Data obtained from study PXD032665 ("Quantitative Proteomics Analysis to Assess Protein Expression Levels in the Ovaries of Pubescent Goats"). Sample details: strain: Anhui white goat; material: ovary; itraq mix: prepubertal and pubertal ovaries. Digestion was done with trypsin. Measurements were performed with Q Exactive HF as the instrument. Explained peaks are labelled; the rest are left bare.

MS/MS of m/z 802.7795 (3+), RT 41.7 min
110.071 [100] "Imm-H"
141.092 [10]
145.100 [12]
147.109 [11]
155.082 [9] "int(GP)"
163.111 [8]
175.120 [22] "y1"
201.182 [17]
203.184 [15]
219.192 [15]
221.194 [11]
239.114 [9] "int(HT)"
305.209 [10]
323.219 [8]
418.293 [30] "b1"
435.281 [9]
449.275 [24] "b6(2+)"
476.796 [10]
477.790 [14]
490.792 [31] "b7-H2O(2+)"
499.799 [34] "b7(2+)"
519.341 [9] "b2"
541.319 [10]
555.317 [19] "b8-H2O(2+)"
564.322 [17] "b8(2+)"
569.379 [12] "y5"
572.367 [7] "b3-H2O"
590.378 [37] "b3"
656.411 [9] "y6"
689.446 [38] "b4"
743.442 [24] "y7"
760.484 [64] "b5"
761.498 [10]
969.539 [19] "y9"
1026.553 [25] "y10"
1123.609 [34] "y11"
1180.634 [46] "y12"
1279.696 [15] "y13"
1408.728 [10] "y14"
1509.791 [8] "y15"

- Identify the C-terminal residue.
  It is arginine (R).

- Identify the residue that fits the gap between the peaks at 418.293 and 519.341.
  gap=101.048; residue=threonine (T); residue mass=101.048

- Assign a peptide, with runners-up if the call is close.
  1. [+304.2054]-ITAVAHTEVGPGPESSPVVVR (0.99)

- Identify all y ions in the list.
  y1, y5, y6, y7, y9, y10, y11, y12, y13, y14 and y15.